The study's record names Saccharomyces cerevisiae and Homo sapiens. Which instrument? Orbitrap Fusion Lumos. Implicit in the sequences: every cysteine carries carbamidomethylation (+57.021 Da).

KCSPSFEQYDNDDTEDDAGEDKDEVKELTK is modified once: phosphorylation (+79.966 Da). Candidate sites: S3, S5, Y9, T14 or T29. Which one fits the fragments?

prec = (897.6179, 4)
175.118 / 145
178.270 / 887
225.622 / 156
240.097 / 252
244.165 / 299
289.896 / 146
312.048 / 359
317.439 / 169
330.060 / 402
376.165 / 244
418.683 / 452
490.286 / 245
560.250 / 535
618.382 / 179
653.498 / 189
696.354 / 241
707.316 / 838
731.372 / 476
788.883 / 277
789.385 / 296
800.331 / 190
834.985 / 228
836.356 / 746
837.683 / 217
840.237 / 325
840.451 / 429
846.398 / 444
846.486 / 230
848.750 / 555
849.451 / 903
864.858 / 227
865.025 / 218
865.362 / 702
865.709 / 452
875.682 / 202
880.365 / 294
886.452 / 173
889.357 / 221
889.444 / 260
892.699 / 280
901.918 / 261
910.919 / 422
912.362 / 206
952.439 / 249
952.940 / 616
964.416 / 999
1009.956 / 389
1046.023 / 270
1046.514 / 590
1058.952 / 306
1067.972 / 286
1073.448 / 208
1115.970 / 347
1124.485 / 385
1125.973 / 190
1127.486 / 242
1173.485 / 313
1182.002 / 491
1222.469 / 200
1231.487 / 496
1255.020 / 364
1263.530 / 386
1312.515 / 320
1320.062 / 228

The signal assigned to y18(2+) at 1058.952, b9 at 1127.486 and y20(2+) at 1173.485 is compatible with T14 and not with Y9. It is T14, and not S5, that fits b6 at 707.316, b7 at 836.356 and b8 at 964.416. A modification at T14 accounts for b6 at 707.316, b7 at 836.356 and b8 at 964.416, whereas one at S3 does not. So it is T14: KCSPSFEQYDNDDT[Phospho]EDDAGEDKDEVKELTK.

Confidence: 99%
Matched peaks: b8 at 964.416, b6 at 707.316, b7 at 836.356, b5 at 560.250, y21-H3PO4(2+) at 1182.002, y13(2+) at 731.372, b7(2+) at 418.683, y15(2+) at 846.398, y16(2+) at 910.919, y18-H3PO4(2+) at 1009.956, y22-H3PO4(2+) at 1263.530, y20-H3PO4(2+) at 1124.485, y22(2+) at 1312.515, y20(2+) at 1173.485, y18(2+) at 1058.952, y14(2+)+i at 789.385, y14(2+) at 788.883, y16-H2O(2+) at 901.918, y17-H3PO4(2+) at 952.439, y4 at 490.286, b3 at 376.165, b9 at 1127.486, y7 at 846.486, y21-NH3(2+) at 1222.469, y5 at 618.382